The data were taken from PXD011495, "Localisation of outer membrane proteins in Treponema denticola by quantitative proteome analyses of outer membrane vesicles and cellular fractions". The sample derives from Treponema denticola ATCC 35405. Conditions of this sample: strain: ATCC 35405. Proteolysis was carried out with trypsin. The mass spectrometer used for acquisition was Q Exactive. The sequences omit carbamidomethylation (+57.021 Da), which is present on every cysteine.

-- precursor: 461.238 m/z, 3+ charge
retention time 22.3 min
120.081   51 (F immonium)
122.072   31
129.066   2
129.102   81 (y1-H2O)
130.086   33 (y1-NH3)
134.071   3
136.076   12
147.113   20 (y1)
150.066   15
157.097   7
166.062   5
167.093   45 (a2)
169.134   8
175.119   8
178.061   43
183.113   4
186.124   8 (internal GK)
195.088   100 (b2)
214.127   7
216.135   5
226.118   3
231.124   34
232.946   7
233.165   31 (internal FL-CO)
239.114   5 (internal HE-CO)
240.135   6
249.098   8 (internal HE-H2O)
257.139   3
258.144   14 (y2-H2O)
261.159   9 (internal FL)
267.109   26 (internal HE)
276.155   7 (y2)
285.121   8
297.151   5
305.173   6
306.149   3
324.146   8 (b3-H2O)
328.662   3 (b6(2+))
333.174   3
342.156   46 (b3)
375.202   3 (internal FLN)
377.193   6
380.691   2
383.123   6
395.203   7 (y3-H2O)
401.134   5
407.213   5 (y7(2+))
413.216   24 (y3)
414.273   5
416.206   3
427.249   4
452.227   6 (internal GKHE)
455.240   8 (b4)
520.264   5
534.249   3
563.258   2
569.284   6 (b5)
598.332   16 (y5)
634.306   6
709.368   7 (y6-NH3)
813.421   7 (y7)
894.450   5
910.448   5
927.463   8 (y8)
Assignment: GHFLNSQGKHEK
Est. probability: 99%
Chemical formula: C60H92N20O18; Calculated monoisotopic mass: 1380.6898 Da; Backbone bonds with an ion: 9 of 11; Protein match: TPR domain protein (TDE_1687, Q73M24); Residues: 362-373; Taxon: Treponema denticola; Stretches of unproven order: G1-H2, G8-K9